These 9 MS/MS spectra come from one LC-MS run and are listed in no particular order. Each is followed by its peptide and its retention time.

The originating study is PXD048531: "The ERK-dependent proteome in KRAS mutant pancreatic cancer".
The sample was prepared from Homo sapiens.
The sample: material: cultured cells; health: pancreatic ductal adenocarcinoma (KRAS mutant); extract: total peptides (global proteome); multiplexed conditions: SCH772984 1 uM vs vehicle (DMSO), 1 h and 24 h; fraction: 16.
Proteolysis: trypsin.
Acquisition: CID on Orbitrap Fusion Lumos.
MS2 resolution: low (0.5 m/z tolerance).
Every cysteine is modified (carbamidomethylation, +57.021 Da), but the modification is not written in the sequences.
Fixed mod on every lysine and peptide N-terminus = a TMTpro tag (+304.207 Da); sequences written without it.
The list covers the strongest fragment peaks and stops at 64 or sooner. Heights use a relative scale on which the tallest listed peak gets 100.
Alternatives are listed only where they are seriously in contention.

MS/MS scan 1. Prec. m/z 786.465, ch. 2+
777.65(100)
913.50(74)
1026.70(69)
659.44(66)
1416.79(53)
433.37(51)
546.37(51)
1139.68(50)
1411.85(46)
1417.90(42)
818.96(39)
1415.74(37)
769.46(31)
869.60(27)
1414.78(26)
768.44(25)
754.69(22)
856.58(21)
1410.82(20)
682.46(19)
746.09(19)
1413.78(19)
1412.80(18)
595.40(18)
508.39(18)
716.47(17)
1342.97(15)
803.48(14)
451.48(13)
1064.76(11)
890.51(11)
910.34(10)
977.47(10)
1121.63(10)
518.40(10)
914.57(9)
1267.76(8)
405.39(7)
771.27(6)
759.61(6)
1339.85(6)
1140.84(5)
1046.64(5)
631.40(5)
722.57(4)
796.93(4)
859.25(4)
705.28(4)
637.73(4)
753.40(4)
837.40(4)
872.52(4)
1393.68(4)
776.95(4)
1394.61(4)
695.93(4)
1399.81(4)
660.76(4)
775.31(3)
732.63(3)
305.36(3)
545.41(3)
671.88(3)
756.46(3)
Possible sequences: {"QILGSSSSGK": "99%"}
Peak identities: y1 = 451.48; y2 = 508.39; y3 = 595.40; y4 = 682.46; y5 = 769.46; y6 = 856.58; y7 = 913.50; y8 = 1026.70; y9 = 1139.68; b2 = 546.37; b3 = 659.44; b4 = 716.47; b5 = 803.48; b6 = 890.51; b7 = 977.47; b8 = 1064.76; b9 = 1121.63; b6-H2O = 872.52; b8-H2O = 1046.64; a1 = 405.39; a2 = 518.40; a3 = 631.40; b1 or y1-H2O = 433.37; precursor-H2O++ = 777.65; y7 isotope = 914.57; y9 isotope = 1140.84
Recorded at 44.0 min

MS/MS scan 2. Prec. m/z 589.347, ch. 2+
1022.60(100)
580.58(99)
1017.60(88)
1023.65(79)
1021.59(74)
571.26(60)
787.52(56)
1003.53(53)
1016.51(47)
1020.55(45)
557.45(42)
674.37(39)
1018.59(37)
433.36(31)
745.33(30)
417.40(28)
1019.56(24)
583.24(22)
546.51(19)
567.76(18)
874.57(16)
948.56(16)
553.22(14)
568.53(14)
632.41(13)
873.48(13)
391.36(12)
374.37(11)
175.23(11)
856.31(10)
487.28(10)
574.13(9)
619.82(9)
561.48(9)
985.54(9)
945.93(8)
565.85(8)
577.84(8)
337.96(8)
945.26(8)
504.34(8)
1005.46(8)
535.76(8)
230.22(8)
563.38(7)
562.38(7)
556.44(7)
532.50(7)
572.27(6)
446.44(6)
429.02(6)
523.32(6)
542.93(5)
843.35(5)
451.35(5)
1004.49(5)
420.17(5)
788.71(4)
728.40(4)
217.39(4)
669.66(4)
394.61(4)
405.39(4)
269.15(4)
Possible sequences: {"QLQISER": "99%"}
Peak identities: y1 = 175.23; y3 = 391.36; y4 = 504.34; y5 = 632.41; y6 = 745.33; b1 = 433.36; b2 = 546.51; b3 = 674.37; b4 = 787.52; b5 = 874.57; b6 = 1003.53; y4-NH3 = 487.28; y6-NH3 = 728.40; b6-H2O = 985.54; a1 = 405.39; precursor-H2O++ = 580.58; b4 isotope = 788.71; b6 isotope = 1004.49
Recorded at 33.4 min

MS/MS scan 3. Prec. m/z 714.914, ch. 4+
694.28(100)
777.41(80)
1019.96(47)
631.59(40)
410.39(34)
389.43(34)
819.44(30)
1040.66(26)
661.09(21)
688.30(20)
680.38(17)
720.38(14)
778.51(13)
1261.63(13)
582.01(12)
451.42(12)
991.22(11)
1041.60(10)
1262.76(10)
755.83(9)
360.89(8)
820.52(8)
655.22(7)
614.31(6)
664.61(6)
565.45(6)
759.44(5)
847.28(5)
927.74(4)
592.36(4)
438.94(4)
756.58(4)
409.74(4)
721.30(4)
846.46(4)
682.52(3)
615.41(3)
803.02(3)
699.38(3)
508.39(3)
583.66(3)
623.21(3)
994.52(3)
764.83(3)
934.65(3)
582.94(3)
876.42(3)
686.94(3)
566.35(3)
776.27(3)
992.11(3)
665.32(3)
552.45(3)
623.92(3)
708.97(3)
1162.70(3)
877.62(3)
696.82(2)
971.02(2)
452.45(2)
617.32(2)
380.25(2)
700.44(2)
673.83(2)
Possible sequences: {"TSVQVPSPANGVIEALLVPDGGK": "99%"}
Peak identities: y1 = 451.42; y2 = 508.39; y3 = 565.45; y4 = 680.38; y5 = 777.41; y5++ = 389.43; y6 = 876.42; y16++ = 927.74; y17++ = 971.02; y18++ = 1019.96; b3 = 592.36; b4 = 720.38; b4++ = 360.89; b5 = 819.44; b5++ = 410.39; b16++ = 934.65; b17++ = 991.22; b18++ = 1040.66; y5-H2O = 759.44; y1 isotope = 452.45; y5 isotope = 778.51; b5 isotope = 820.52
Recorded at 108.3 min

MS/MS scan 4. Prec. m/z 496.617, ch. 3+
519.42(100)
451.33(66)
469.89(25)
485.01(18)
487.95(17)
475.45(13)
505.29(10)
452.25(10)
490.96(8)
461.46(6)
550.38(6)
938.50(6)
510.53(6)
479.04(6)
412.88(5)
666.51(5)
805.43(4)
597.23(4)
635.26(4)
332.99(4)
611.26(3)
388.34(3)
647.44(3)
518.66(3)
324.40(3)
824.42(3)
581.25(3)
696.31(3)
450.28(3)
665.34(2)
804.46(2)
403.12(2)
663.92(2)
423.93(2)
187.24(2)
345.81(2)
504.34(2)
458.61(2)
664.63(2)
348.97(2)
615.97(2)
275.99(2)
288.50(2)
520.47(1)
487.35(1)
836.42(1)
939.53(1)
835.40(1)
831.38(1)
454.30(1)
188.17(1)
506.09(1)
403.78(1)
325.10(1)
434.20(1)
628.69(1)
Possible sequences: {"EFDQNVK": "99%"}
Peak identities: y1 = 451.33; y2 = 550.38; b2 = 581.25; b3 = 696.31; b4 = 824.42; b4++ = 412.88; b5 = 938.50; b5++ = 469.89; b6++ = 519.42; y3-NH3 = 647.44; precursor-H2O+++ = 490.96; y1 isotope = 452.25; b5 isotope = 939.53
Recorded at 46.7 min

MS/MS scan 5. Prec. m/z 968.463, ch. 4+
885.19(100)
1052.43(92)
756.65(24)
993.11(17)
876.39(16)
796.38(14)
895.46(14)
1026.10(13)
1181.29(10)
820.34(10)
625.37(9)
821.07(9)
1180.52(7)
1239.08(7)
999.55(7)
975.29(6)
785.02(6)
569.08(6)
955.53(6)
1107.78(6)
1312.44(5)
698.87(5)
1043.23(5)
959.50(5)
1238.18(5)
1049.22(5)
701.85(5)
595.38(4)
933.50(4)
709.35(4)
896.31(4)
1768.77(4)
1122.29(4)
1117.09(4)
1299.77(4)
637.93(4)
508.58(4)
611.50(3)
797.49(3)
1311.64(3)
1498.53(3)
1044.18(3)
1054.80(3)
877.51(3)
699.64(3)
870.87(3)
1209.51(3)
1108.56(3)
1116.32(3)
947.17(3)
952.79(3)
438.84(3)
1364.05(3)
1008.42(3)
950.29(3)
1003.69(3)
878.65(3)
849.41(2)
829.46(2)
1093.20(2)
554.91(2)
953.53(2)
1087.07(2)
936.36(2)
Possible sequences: {"CCNHPYLFDGAEPGPPYTTDEHIVSNSGK": "99%"}
Peak identities: y3 = 595.38; y4 = 709.35; y5 = 796.38; y6 = 895.46; y9++ = 637.93; y16++ = 1003.69; y17++ = 1052.43; y20++ = 1180.52; y21++ = 1238.18; y22++ = 1311.64; b4 = 876.39; b4++ = 438.84; b8++ = 698.87; b9++ = 756.65; b10++ = 785.02; b11++ = 820.34; b12 = 1768.77; b12++ = 885.19; b13++ = 933.50; b23+++ = 993.11; b24+++ = 1026.10; b2 or b7++ = 625.37; y5 isotope = 797.49; y6 isotope = 896.31
Recorded at 74.5 min

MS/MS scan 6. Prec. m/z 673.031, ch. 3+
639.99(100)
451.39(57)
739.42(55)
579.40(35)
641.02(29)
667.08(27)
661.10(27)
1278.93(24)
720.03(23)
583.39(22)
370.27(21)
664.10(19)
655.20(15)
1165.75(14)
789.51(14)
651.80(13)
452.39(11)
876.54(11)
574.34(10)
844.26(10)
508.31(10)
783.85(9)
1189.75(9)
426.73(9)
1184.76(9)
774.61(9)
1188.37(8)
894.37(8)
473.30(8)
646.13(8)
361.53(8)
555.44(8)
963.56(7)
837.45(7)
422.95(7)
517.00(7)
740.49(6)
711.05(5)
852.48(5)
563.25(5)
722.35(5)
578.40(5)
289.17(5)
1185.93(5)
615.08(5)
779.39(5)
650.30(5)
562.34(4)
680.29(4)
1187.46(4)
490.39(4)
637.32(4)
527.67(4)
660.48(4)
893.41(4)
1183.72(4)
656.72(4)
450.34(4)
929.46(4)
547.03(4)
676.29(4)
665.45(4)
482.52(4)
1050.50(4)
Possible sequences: {"EEILSSSDICQK": "99%"}
Peak identities: y1 = 451.39; y2 = 579.40; y3 = 739.42; y3++ = 370.27; y4 = 852.48; y4++ = 426.73; y8++ = 615.08; b2 = 563.25; b3 = 676.29; b4 = 789.51; b5 = 876.54; b6 = 963.56; b6++ = 482.52; b7 = 1050.50; b8 = 1165.75; b8++ = 583.39; b9++ = 639.99; b10++ = 720.03; b6-H2O++ = 473.30; b7-H2O++ = 517.00; b8-H2O++ = 574.34; b10-H2O++ = 711.05; precursor-H2O+++ = 667.08; y1 isotope = 452.39; y3 isotope = 740.49
Recorded at 67.3 min

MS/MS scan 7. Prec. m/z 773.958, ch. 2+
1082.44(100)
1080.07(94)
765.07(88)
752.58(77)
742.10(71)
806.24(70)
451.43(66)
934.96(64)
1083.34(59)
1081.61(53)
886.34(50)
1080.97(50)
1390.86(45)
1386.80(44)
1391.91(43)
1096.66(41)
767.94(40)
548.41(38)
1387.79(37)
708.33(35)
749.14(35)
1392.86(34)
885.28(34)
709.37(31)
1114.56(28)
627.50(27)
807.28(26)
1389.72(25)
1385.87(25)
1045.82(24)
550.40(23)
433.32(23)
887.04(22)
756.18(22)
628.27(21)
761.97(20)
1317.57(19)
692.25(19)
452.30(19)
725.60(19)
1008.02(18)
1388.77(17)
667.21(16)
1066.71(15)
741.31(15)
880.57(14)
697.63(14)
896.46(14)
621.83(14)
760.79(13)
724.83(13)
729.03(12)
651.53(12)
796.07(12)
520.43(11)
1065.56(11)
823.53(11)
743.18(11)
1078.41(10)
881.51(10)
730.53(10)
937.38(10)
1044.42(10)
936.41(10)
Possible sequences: {"QSFTQSLK": "95%"}
Peak identities: y1 = 451.43; y3 = 651.53; y5 = 880.57; y7 = 1114.56; b2 = 520.43; b3 = 667.21; b5 = 896.46; b7 = 1096.66; b1 or y1-H2O = 433.32; precursor-H2O++ = 765.07; y1 isotope = 452.30; y5 isotope = 881.51
Recorded at 54.5 min

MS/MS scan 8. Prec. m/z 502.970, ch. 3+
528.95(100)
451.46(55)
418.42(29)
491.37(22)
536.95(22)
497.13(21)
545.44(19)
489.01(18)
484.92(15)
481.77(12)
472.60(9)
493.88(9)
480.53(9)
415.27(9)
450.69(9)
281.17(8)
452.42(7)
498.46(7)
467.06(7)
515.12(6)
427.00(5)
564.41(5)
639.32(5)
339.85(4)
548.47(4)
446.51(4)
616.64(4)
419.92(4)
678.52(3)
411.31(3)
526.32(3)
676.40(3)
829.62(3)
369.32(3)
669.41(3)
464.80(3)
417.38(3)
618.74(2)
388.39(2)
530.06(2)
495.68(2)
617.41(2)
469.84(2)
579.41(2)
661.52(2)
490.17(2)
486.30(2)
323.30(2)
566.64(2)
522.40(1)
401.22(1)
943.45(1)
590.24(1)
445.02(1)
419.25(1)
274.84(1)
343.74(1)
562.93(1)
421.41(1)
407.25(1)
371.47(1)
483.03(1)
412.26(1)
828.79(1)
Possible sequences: {"IPPGCNLK": "99%"}
Peak identities: y1 = 451.46; y2 = 564.41; y3 = 678.52; y3++ = 339.85; y4++ = 419.92; y7++ = 545.44; b1 = 418.42; b4 = 669.41; b5 = 829.62; b5++ = 415.27; b6++ = 472.60; b7++ = 528.95; b1 isotope = 419.25; y1 isotope = 452.42
Recorded at 56.4 min

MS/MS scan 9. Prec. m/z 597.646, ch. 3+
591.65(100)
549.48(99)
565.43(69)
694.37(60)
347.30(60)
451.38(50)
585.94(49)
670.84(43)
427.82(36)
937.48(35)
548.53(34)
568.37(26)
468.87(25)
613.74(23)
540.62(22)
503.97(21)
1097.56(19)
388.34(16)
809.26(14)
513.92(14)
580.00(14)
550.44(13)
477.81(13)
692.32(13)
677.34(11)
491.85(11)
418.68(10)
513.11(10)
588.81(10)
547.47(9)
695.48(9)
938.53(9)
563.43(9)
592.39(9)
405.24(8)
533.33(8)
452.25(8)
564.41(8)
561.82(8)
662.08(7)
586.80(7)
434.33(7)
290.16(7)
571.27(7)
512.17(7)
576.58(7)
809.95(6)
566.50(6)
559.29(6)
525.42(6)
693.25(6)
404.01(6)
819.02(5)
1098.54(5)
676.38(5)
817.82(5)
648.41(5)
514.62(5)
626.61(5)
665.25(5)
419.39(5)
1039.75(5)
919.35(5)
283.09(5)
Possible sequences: {"ELFDQCENK": "99%"}
Peak identities: y1 = 451.38; y2 = 565.43; y4++ = 427.82; y5++ = 491.85; b4++ = 405.24; b5 = 937.48; b8++ = 670.84; y3-NH3 = 677.34; y4-H2O++ = 418.68; b2 or y2-H2O = 547.47; y6++ or b6++ = 549.48; b7++ or y7-H2O++ = 613.74; y3 or b3 = 694.37; y6 or b6 = 1097.56; precursor-H2O+++ = 591.65; y1 isotope = 452.25; y2 isotope = 566.50; b5 isotope = 938.53
Recorded at 59.9 min